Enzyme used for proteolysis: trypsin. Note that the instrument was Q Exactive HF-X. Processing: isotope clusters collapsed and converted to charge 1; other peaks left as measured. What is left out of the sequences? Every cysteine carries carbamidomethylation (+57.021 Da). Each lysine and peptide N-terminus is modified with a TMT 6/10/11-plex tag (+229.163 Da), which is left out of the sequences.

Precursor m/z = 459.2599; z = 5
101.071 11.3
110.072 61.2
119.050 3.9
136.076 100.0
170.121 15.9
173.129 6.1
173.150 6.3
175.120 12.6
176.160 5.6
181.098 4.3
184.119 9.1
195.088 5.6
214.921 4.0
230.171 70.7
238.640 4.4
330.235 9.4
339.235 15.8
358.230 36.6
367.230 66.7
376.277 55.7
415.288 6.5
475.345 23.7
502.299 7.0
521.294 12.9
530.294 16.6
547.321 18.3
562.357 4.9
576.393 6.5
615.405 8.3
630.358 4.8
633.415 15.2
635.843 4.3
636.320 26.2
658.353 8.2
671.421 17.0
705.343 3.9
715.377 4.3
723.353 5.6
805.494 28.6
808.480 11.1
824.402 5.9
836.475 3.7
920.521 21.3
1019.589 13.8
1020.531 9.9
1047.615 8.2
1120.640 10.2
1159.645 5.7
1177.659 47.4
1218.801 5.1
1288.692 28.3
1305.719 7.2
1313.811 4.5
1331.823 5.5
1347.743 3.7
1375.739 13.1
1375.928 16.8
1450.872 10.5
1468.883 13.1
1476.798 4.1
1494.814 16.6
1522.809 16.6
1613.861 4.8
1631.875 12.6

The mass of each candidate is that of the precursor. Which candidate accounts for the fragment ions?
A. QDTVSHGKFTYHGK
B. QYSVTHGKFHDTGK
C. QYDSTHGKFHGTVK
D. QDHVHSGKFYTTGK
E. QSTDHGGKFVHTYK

C
Matching b and y ions: 2 for A, 3 for B, 13 for C, 4 for D and 2 for E.

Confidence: almost certain
Annotated peaks:
- 136.076: imm Y
- 230.171: intact tag
- 110.072: imm H
- 376.277: y1
- 358.230: b1
- 636.320: b3
- 475.345: y2
- 1494.814: a9
- 1522.809: b9
- 633.415: y4
- 1375.739: b8
- 1468.883: y9
- 521.294: b2
- 101.071: imm Q
- 1450.872: y9-18
- 330.235: a1
- 615.405: y4-18
- 415.288: int(GK)
- 576.393: y3
- 824.402: b5
- 723.353: b4
- 195.088: int(HG)
- 1331.823: y8
- 562.357: int(GKF)
- 1313.811: y8-18
- 705.343: b4-18
- 1347.743: a8